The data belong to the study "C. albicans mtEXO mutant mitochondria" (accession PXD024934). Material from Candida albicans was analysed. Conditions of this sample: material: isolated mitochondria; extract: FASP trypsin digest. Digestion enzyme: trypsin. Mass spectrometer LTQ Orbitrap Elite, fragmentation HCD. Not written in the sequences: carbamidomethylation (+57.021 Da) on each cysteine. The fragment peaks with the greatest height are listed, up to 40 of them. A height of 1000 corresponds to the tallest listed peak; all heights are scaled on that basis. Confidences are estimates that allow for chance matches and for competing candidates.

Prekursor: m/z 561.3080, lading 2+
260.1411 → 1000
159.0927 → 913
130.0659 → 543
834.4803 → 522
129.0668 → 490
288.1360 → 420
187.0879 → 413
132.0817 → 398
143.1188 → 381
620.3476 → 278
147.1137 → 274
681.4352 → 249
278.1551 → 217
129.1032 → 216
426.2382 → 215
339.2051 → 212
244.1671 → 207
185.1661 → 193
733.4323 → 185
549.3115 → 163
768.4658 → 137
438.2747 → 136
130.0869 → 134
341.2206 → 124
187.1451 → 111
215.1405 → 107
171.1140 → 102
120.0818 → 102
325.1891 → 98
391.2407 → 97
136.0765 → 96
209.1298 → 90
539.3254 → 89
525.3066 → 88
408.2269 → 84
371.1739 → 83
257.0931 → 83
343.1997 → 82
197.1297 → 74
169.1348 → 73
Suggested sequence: TWTLAGTIMK, high, 99%
Monoisotopic mass: 1120.5951 Da
Mass error: +5.7 ppm
Intensity explained: 57%
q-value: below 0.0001
Observed mass: 1120.601 Da
Order not shown by the fragments: T1-W2, G6-T7
Identified fragments:
ion	m/z
a2	260.1411
immonium W	159.0927
y8	834.4803
int AG	129.0668
b2	288.1360
y6	620.3476
y1	147.1137
y2	278.1551
y1-H2O	129.1032
y7	733.4323
y5	549.3115
y1-NH3	130.0869
int TL-CO	187.1451
int TL	215.1405
y3	391.2407
b3-H2O	371.1739
int TLAG	343.1997
int TL-H2O	197.1297